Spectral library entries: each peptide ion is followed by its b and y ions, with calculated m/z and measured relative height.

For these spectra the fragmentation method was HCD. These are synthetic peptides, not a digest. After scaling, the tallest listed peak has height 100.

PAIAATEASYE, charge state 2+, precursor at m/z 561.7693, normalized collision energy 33
(148.060, 100) = y(1) / (169.097, 28) = b(2) / (282.181, 27) = b(3) / (311.124, 84) = y(2) / (353.218, 29) = b(4) / (398.156, 8) = y(3) / (424.255, 29) = b(5) / (469.193, 1) = y(4) / (525.303, 20) = b(6) / (654.346, 30) = b(7) /
(725.383, 16) = b(8) / (812.415, 12) = b(9)

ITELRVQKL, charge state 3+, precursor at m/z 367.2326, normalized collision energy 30
(132.102, 20) = y(1) / (215.139, 18) = b(2) / (260.197, 45) = y(2) / (322.216, 6) = y(5)^2+ / (344.182, 3) = b(3) / (378.758, 27) = y(6)^2+ / (388.255, 3) = y(3) / (443.279, 31) = y(7)^2+ / (484.798, 22) = b(8)^2+ / (487.324, 3) = y(4) /
(493.803, 100) = y(8)^2+ / (643.425, 27) = y(5) / (756.509, 56) = y(6) / (885.552, 11) = y(7)

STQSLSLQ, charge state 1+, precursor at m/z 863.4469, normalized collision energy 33
(147.076, 94) = y(1) / (189.087, 22) = b(2) / (260.160, 50) = y(2) / (317.146, 61) = b(3) / (347.193, 19) = y(3) / (404.178, 100) = b(4) / (517.262, 24) = b(5) / (604.294, 33) = b(6)

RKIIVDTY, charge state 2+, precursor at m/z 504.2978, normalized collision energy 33
(182.081, 87) = y(1) / (256.189, 1) = b(4)^2+ / (283.129, 51) = y(2) / (285.203, 3) = b(2) / (305.724, 3) = b(5)^2+ / (363.237, 20) = b(6)^2+ / (398.156, 3) = y(3) / (398.287, 16) = b(3) / (413.761, 15) = b(7)^2+ / (426.247, 3) = y(7)^2+ /
(511.371, 29) = b(4) / (610.440, 53) = b(5) / (725.467, 100) = b(6) / (826.515, 23) = b(7)